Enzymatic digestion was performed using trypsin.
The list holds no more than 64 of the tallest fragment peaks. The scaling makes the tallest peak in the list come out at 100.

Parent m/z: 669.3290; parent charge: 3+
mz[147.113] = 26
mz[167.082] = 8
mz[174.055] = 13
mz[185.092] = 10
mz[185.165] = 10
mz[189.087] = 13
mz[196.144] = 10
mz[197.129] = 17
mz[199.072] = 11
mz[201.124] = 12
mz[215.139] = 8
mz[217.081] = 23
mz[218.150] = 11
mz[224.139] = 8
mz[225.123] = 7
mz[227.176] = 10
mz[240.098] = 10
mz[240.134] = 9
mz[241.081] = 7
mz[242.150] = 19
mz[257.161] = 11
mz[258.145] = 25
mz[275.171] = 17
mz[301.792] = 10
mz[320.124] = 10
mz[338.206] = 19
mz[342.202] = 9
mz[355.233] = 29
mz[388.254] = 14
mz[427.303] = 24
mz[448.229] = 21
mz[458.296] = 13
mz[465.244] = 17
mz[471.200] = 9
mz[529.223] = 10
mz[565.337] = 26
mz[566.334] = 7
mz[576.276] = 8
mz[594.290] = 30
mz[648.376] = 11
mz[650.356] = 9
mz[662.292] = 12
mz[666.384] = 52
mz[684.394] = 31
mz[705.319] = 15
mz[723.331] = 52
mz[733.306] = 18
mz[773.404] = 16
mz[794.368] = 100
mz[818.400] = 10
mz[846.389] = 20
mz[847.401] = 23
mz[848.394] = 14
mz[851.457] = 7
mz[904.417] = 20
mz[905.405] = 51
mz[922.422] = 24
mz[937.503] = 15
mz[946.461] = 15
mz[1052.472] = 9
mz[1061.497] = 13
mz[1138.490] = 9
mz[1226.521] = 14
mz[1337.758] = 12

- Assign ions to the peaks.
  y(1) 147.113
y(2) 275.171
y(3) 465.244
y(4) 594.290
y(5) 723.331
y(6) 794.368
y(7) 922.422
y(9) 1138.490
b(2) 242.150
b(3) 355.233
b(6) 684.394
y(2)-H2O 257.161
y(2)-NH3 258.145
y(4)-H2O 576.276
y(5)-H2O 705.319
y(7)-H2O 904.417
y(7)-NH3 905.405
b(2)-H2O 224.139
b(2)-NH3 225.123
b(3)-NH3 338.206
b(5)-H2O 565.337
b(6)-H2O 666.384
b(8)-NH3 851.457
b(9)-H2O 937.503
internal-PS-H2O 167.082
internal-PS 185.092
internal-DT-CO 189.087
internal-DT-H2O 199.072
internal-DT 217.081
internal-LL 227.176
internal-EW[Trp->Kynurenin] 320.124
internal-LLD 342.202
internal-PSSEQ 529.223

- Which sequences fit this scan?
  1. QLLLDTPSSEQAEEW[Trp->Kynurenin]QK	0.90

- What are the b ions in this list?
  b2, b3 and b6.

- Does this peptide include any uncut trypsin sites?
  No.